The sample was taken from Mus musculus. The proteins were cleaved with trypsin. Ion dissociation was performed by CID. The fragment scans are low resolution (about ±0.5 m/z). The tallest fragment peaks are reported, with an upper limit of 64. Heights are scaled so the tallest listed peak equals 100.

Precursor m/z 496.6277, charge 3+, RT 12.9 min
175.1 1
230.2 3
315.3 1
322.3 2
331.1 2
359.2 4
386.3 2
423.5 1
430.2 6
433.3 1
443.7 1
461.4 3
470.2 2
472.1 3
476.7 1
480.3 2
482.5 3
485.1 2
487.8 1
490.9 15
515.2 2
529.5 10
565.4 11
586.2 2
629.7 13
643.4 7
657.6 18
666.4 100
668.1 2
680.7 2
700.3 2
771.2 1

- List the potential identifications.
  #1 (+229.16)-EAVNQANK(+229.16)R (firm)

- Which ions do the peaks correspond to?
  657.6 b8^2+; 490.9 precursor-H2O^3+; 565.4 y8^2+; 529.5 b3; 643.4 b4; 430.2 b2; 386.3 b5^2+